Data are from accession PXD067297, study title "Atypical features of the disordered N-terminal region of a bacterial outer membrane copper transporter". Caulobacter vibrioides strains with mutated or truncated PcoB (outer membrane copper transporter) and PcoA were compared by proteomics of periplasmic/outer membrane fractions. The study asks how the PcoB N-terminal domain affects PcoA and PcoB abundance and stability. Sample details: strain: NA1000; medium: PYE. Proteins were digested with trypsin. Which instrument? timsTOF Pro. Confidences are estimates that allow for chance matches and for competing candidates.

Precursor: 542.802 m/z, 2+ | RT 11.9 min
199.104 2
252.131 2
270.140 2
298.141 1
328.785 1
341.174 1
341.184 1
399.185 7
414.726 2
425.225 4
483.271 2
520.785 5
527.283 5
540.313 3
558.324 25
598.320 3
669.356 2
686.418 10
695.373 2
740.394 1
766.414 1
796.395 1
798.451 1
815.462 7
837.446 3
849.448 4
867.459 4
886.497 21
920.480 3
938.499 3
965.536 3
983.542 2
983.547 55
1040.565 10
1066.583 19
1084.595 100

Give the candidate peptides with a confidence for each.
TPAEKPATAAK
Match probability: 0.99
Alternative assignments: none

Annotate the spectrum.
b3-H2O 252.131 | b3 270.140 | int PAE 298.141 | int PATA 341.184 | b4 399.185 | b9-H2O++ 425.225 | y10-H2O++ 483.271 | b5 527.283 | y6-H2O 540.313 | y6 558.324 | y7 686.418 | b7 695.373 | y8 815.462 | b9-H2O 849.448 | b9 867.459 | y9 886.497 | b10-H2O 920.480 | b10 938.499 | y10-H2O 965.536 | y10 983.547 | prec 1084.595

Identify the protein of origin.
ATP synthase subunit beta (atpD, Q9A2V9), residues 4 to 14.

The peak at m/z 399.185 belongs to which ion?
The peak at m/z 399.185 comes from b4, that is, the first 4 residues (TPAE), charge 1+.

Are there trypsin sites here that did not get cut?
None present.

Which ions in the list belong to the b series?
b3, b4, b5, b7, b9 and b10.